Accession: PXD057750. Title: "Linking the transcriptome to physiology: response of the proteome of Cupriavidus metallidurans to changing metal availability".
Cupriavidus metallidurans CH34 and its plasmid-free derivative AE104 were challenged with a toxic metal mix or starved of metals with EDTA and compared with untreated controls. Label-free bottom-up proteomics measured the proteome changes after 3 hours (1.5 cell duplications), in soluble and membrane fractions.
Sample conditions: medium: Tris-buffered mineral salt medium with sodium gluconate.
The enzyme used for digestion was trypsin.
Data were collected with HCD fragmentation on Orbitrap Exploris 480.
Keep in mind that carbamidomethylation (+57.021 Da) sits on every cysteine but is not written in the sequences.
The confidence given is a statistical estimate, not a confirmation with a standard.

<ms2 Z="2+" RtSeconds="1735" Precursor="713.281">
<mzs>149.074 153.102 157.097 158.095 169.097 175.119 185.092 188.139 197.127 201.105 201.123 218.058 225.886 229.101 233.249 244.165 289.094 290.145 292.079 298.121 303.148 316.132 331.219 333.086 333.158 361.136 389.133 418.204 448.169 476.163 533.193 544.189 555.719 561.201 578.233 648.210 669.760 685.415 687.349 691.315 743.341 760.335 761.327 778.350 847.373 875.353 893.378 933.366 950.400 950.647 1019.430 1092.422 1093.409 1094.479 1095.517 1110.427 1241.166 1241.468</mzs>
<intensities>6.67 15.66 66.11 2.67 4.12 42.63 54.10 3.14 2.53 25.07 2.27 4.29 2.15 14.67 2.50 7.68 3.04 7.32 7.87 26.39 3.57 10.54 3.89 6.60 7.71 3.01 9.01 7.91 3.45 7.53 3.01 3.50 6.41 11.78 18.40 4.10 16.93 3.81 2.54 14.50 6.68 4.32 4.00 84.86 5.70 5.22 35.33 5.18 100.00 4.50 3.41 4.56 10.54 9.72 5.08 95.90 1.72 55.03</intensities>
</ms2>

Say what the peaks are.
175.119 y(1) +R, 290.145 y(2) +D, 418.204 y(3) +Q, 578.233 y(4) +C, 691.315 y(5) +I, 778.350 y(6) +S, 893.378 y(7) +N[+0.9840], 950.400 y(8) +G, 1110.427 y(9) +C, 555.719 y(9)++, 1241.468 y(10) +M, 669.760 y(11)++ +P, 185.092 b(2) +SP, 316.132 b(3) +M, 476.163 b(4) +C, 648.210 b(6) +GN[+0.9840], 158.095 y(1)-NH3, 760.335 y(6)-H2O, 761.327 y(6)-NH3, 933.366 y(8)-NH3, 1092.422 y(9)-H2O, 1093.409 y(9)-NH3, 298.121 b(3)-H2O, 157.097 a(2), 448.169 a(4), 201.105 int. PM-CO, 201.123 int. SI, 218.058 int. CG, 229.101 int. PM, 289.094 int. CQ, 292.079 int. MC, 333.086 int. CGN[+0.9840], 389.133 int. PMC

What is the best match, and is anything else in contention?
SPMCGN[+0.9840]SICQDR [high, 99%]

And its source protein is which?
Oligoribonuclease (orn, Q1LK75), residues 109 to 120.

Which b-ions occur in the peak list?
b2, b3, b4 and b6.

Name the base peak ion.
The peak at m/z 950.400 comes from y(8), that is, the last 8 residues (GNSICQDR), charge 1+.